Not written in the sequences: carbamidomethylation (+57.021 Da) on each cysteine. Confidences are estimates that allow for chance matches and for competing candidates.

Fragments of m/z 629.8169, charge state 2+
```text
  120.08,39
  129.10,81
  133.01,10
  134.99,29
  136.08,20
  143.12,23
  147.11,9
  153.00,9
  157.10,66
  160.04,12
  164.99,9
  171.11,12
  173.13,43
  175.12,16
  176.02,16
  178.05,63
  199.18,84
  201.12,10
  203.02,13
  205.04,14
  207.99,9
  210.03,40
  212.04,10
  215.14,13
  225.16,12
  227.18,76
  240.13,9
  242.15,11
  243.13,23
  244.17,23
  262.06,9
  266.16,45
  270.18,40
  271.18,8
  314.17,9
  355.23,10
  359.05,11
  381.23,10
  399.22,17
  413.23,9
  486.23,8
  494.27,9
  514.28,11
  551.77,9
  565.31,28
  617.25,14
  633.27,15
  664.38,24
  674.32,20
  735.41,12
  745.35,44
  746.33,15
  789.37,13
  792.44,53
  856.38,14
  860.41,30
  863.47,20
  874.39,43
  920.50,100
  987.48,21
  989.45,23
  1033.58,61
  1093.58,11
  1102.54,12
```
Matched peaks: {"244.17": "y2", "381.23": "y3", "789.37": "y6", "860.41": "y7", "989.45": "y8", "1102.54": "y9", "551.77": "y9 2+", "157.10": "b1", "270.18": "b2", "399.22": "b3", "486.23": "y8-H2O 2+", "129.10": "a1", "314.17": "LEA internal", "413.23": "FHK internal", "514.28": "TFHK internal", "120.08": "Imm-F"}
First choice: (carb)-LLEACTFHKP [probable, 90%]
Molecular formula: C56H87N15O16S | Calculated monoisotopic mass: 1257.6176 Da | Precursor error: +1.3 ppm | Intensity explained: 25% | Bonds covered: 6 of 9 | From protein: Serotransferrin (TF, Q29443) | Species: Bos taurus | Observed mass: 1257.619 Da | Order not shown by the fragments: C5-F7, K9-P10

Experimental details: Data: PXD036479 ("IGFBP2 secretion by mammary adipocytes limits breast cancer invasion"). Taxonomy: Homo sapiens. Sample conditions: material: conditioned medium; extract: GFP-trap immunoprecipitation after DTBP cross-linking. Proteolysis: trypsin. Instrument: Q Exactive HF (fragmentation by HCD).